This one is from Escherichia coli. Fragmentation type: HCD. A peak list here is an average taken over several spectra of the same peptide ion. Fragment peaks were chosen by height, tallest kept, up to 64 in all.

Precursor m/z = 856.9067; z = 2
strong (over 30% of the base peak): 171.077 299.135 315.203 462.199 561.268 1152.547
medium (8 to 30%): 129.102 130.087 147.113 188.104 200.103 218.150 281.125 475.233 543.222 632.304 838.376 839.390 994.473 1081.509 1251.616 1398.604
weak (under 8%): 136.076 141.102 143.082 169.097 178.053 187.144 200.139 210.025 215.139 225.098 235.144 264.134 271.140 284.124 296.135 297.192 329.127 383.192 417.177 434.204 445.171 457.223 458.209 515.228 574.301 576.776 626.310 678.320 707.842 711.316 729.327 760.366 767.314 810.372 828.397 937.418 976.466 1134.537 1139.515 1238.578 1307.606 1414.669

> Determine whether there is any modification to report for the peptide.
Yes, report formylation on the N-terminus and carbamidomethylation on C13.

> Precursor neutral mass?
Mass (neutral) 1711.799 Da, computed as (m/z − 1.00728) × 2.

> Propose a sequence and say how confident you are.
(fo)-AAQYVASHPGEVC(cam)PAK (0.99)

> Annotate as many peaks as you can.
- b3, 299.14
- b4, 462.20
- b2, 171.08
- y3, 315.20
- y11, 1152.55
- b5, 561.27
- y10, 1081.51
- y12, 1251.62
- b3-H2O, 281.13
- y4, 475.23
- y1, 147.11
- y9, 994.47
- y1-H2O, 129.10
- b6, 632.30
- int PGEVC(cam), 543.22
- y1-NH3, 130.09
- int AQ, 200.10
- y2, 218.15
- b13, 1398.60
- a2, 143.08
- y13, 1414.67
- a4, 434.20
- y5, 574.30
- y7, 760.37
- b12, 1238.58
- b11, 1139.52
- Y immonium, 136.08
- int C(cam)PA, 329.13
- y9-H2O, 976.47
- int PA, 169.10
- y12(2+), 626.31
- int PGEV, 383.19
- y4-H2O, 457.22
- int PA-CO, 141.10
- y11(2+), 576.78
- y4-NH3, 458.21
- int SH, 225.10
- int ASH, 296.14
- int PGE, 284.12
- a3, 271.14
- y3-H2O, 297.19
- b4-NH3, 445.17
- y11-H2O, 1134.54
- y13(2+), 707.84
- y2-H2O, 200.14

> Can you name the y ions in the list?
y1, y2, y3, y4, y5, y7, y9, y10, y11, y12 and y13.

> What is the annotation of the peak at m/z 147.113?
It is y1 at m/z 147.113: the last residue (K), charge 1+.

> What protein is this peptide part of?
Alkyl hydroperoxide reductase C (ahpC, P0AE08), residues 154 to 169.